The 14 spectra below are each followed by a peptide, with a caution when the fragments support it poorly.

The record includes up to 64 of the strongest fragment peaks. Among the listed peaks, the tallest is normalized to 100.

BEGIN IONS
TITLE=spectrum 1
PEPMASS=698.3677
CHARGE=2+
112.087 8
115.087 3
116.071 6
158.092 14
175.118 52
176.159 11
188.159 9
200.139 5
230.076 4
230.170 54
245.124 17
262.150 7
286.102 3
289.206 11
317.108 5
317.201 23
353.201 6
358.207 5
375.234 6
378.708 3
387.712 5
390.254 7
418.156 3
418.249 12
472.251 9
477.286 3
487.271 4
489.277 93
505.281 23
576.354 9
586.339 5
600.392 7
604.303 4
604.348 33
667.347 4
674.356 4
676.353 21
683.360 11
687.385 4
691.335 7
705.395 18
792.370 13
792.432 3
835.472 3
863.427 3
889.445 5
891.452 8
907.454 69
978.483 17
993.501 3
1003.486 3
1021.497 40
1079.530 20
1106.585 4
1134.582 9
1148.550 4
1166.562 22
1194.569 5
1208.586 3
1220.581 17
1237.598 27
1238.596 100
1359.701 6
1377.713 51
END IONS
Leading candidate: no peptide assigned

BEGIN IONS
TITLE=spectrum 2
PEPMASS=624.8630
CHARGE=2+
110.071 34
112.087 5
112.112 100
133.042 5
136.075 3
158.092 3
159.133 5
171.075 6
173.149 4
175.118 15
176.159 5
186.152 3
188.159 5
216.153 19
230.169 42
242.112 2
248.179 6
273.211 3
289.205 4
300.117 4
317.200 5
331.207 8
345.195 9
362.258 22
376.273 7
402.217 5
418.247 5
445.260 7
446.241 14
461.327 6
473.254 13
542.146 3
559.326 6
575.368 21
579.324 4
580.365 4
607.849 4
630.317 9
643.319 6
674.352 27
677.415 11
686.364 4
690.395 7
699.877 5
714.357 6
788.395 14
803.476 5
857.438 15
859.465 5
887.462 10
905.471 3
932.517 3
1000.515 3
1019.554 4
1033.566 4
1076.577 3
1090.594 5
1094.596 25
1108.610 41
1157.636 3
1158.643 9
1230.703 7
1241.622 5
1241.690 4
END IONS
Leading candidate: no confident match

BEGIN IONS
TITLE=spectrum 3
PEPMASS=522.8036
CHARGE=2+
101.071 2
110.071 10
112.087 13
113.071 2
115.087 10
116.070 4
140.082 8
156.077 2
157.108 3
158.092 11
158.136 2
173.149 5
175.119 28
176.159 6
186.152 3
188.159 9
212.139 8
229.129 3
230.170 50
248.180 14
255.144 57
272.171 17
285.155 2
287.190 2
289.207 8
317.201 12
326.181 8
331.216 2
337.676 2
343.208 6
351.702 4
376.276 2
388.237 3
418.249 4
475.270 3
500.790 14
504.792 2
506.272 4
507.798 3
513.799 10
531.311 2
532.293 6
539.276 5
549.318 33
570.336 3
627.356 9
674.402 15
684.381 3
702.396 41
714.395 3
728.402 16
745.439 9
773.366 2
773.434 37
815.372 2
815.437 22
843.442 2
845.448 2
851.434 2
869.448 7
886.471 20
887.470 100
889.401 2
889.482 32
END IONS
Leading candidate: (+229.16)-TSNIQPR
Confidence in the match: very weak, 35%
Interpreted peaks: 101.07 imm. Q, 112.09 imm. R-NH3, 157.11 y(1)-H2O, 158.09 y(1)-NH3, 175.12 y(1), 230.17 tag ion, 255.14 y(2)-NH3, 272.17 y(2), 331.22 b(1), 418.25 b(2), 513.80 parent-H2O 2+, 532.29 b(3), 627.36 y(5), 745.44 a(5), 773.43 b(5)

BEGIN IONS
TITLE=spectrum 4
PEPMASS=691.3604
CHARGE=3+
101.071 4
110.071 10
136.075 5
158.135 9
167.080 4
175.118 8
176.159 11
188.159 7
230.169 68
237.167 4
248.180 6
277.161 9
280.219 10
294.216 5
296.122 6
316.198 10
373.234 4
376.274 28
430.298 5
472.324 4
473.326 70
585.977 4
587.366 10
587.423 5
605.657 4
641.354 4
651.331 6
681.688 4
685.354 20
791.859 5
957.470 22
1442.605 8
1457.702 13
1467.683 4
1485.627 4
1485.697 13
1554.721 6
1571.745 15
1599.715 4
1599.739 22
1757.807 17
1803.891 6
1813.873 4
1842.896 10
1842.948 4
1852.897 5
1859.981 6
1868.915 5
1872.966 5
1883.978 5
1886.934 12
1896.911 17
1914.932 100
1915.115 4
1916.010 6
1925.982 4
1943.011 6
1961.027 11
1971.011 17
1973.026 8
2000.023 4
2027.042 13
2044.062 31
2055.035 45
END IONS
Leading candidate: not identified

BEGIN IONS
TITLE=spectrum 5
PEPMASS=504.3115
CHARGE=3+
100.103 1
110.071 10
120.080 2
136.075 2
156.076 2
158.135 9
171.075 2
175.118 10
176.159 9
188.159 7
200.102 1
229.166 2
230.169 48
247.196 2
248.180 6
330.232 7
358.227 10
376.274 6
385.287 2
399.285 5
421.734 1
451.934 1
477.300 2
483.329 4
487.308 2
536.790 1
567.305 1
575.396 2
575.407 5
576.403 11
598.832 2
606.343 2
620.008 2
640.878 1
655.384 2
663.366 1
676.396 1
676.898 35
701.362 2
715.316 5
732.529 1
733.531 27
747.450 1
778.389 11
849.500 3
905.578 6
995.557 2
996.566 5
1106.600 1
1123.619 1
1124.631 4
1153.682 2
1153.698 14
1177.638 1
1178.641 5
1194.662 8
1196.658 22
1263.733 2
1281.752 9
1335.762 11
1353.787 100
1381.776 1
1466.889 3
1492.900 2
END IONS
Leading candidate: (+229.16)-QFTGDK(+229.16)K(+229.16)
Confidence in the match: moderate, 70%
Interpreted peaks: 120.08 imm. F, 230.17 tag ion, 330.23 a(1), 358.23 b(1), 376.27 y(1), 477.30 a(2), 606.34 b(3), 663.37 b(4), 733.53 y(2), 778.39 b(5), 905.58 y(4), 1153.70 y(6)

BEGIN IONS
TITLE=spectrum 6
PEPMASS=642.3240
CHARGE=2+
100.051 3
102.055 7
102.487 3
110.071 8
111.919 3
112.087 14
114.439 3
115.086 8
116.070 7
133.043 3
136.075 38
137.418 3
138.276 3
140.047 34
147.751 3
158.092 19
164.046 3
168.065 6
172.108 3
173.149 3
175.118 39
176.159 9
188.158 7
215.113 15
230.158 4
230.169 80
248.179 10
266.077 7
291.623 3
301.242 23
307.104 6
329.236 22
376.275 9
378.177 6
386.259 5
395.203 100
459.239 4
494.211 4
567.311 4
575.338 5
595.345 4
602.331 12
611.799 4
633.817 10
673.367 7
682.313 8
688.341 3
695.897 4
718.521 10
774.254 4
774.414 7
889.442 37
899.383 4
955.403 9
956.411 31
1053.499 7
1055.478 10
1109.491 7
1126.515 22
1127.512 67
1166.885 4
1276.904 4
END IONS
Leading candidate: none found

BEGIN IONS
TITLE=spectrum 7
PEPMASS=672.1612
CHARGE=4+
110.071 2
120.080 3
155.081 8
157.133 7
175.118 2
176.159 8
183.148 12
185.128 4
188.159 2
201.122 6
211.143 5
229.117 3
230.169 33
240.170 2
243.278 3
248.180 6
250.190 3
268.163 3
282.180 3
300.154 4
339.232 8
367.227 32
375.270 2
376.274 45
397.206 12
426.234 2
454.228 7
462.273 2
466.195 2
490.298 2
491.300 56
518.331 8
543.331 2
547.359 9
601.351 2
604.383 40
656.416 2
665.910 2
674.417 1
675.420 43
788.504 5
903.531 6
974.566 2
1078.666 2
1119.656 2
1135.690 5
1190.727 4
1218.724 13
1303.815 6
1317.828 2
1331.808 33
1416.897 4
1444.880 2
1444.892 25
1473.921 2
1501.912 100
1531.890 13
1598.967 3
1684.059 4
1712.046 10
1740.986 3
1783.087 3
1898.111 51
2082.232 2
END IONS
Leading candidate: (+229.16)-HPGFVRPVVLLGPLADIAIDK(+229.16)
Confidence in the match: very strong, 99%
Theoretical neutral mass: 2684.6147 Da | Species: Nematostella vectensis
Interpreted peaks: 110.07 imm. H, 120.08 imm. F, 155.08 internal PG, 157.13 internal LA-CO, 183.15 internal PL-CO, 185.13 internal LA, 201.12 internal DI-CO, 211.14 internal PL, 229.12 internal DI, 230.17 tag ion, 268.16 internal LGP, 282.18 internal PLA, 300.15 internal LAD, 339.23 a(1), 367.23 b(1), 376.27 y(1), 397.21 internal PLAD, 462.27 b(6) 2+, 491.30 y(2), 601.35 b(9)-NH3 2+, 604.38 y(3), 675.42 y(4), 788.50 y(5), 903.53 y(6), 974.57 y(7), 1119.66 b(8), 1190.73 a(9), 1218.72 b(9), 1303.82 a(10), 1331.81 b(10), 1416.90 a(11), 1444.89 b(11), 1473.92 a(12), 1501.91 b(12), 1598.97 b(13), 1684.06 a(14), 1712.05 b(14), 1783.09 b(15), 1898.11 b(16), 2082.23 b(18)

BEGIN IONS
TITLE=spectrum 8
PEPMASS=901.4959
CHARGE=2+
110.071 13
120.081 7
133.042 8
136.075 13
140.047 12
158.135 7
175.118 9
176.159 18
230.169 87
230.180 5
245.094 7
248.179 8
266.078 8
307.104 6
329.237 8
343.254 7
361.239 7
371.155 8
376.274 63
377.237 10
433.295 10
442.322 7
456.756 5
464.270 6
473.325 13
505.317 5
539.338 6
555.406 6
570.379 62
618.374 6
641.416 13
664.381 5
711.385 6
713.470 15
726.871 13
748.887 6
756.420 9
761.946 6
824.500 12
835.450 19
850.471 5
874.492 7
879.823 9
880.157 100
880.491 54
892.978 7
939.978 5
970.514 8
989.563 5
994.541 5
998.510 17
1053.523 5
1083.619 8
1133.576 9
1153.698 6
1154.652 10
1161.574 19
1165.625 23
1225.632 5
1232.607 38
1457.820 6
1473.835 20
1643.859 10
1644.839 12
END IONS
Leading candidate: (+229.16)-FSLSGNYYAPPK(+229.16)
Confidence in the match: very strong, 99%
Theoretical neutral mass: 1800.9816 Da | Species: Nematostella vectensis
Interpreted peaks: 120.08 imm. F, 136.08 imm. Y, 230.17 tag ion, 376.27 y(1), 377.24 b(1), 464.27 b(2), 473.33 y(2), 570.38 y(3), 641.42 y(4), 664.38 b(4), 835.45 b(6), 892.98 parent-NH3 2+, 970.51 a(7), 998.51 b(7), 1133.58 a(8), 1161.57 b(8), 1225.63 y(9), 1232.61 b(9)

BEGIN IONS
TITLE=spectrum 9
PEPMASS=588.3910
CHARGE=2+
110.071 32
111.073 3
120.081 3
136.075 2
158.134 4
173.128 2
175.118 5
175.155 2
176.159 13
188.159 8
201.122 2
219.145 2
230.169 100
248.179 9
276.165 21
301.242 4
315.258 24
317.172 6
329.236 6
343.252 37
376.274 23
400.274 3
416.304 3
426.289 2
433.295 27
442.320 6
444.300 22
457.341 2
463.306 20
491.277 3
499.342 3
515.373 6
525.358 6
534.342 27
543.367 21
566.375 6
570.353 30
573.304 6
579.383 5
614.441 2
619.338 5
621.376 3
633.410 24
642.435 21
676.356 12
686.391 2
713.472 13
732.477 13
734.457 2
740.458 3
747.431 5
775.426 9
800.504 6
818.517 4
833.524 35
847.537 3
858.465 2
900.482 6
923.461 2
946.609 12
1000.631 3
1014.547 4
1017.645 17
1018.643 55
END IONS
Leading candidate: (+229.16)-ITVVASK(+229.16)
Confidence in the match: strong, 90%
Theoretical neutral mass: 1174.7691 Da
Interpreted peaks: 230.17 tag ion, 315.26 a(1), 343.25 b(1), 376.27 y(1), 416.30 a(2), 426.29 b(2)-H2O, 444.30 b(2), 463.31 y(2), 515.37 a(3), 525.36 b(3)-H2O, 534.34 y(3), 543.37 b(3), 579.38 parent-H2O 2+, 614.44 a(4), 633.41 y(4), 642.44 b(4), 713.47 b(5), 732.48 y(5), 800.50 b(6), 833.52 y(6)

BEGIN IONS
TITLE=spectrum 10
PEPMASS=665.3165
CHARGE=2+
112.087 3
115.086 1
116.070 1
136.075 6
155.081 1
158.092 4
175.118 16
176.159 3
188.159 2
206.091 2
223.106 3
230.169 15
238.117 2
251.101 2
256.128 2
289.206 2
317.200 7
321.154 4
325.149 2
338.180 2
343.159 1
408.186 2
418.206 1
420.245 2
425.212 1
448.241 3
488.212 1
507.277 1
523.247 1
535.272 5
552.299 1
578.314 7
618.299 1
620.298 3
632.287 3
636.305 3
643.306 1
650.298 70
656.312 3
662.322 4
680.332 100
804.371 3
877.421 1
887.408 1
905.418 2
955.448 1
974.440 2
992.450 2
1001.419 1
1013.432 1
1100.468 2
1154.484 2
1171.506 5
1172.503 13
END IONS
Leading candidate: unassigned

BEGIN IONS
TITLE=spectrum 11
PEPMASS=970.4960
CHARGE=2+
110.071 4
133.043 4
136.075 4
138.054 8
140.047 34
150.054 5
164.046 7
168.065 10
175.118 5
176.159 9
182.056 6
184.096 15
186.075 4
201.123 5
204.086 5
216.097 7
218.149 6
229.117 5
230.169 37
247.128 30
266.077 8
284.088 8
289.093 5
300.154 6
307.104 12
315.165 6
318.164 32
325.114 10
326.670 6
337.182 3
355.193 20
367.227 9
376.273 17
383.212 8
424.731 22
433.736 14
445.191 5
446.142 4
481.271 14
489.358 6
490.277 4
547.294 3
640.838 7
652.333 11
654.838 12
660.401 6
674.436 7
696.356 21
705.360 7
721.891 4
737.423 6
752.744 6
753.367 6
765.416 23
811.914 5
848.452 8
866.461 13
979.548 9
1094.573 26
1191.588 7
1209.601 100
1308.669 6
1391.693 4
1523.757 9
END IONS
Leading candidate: no reliable match

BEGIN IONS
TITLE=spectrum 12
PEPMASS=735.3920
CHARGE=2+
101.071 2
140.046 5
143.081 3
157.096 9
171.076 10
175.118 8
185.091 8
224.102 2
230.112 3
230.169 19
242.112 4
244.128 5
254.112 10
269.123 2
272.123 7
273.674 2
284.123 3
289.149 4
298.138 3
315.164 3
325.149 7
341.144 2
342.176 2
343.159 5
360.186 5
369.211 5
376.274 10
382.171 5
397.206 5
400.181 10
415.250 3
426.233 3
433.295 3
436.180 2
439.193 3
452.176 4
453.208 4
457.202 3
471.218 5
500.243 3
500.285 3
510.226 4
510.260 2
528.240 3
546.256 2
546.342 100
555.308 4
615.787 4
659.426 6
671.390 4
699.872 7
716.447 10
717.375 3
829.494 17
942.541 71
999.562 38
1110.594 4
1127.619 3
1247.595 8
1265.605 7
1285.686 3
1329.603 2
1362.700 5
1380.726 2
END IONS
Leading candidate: no reliable match

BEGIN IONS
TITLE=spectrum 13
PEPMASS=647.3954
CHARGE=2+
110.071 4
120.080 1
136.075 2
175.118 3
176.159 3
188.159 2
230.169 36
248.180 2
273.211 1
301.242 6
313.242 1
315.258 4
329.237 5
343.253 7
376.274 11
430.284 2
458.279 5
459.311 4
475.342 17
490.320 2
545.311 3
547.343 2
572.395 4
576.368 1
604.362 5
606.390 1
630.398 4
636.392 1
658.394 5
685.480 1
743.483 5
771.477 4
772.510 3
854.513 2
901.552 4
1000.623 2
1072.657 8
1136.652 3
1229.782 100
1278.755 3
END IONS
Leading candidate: (+229.16)-VESIIM(+15.99)K(+229.16)
Confidence in the match: strong, 85%
Theoretical neutral mass: 1292.7780 Da | Species: Nematostella vectensis
Interpreted peaks: 230.17 tag ion, 301.24 a(1), 329.24 b(1), 376.27 y(1), 430.28 a(2), 458.28 b(2), 459.31 y(2)-CH4SO, 545.31 b(3), 572.40 y(3)-CH4SO, 630.40 a(4), 636.39 y(3), 658.39 b(4), 685.48 y(4)-CH4SO, 743.48 a(5), 771.48 b(5), 772.51 y(5)-CH4SO, 854.51 b(6)-CH4SO, 901.55 y(6)-CH4SO

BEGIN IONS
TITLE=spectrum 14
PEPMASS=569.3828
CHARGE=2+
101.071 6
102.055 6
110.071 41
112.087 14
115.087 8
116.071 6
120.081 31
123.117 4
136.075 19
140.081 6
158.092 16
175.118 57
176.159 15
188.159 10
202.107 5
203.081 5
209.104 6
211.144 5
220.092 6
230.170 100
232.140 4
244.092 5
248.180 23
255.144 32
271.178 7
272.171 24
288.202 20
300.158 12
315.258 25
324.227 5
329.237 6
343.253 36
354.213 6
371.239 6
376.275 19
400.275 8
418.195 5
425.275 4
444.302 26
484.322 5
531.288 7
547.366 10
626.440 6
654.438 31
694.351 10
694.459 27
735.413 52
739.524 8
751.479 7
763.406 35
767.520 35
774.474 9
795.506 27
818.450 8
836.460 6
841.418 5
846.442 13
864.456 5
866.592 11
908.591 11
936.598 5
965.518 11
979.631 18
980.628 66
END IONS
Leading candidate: (+229.16)-LTPIIVPR
Confidence in the match: strong, 90%
Theoretical neutral mass: 1136.7484 Da | Species: Nematostella vectensis
Interpreted peaks: 112.09 imm. R-NH3, 158.09 y(1)-NH3, 175.12 y(1), 230.17 tag ion, 255.14 y(2)-NH3, 272.17 y(2), 315.26 a(1), 324.23 internal PII, 343.25 b(1), 354.21 y(3)-NH3, 371.24 y(3), 425.28 internal TPII, 444.30 b(2), 484.32 y(4), 626.44 a(4), 654.44 b(4), 694.46 y(6), 739.52 a(5), 767.52 b(5), 795.51 y(7), 866.59 b(6)

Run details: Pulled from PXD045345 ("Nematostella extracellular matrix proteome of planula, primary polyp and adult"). Sample: Nematostella vectensis. The protease used was trypsin. Spectra from Q Exactive.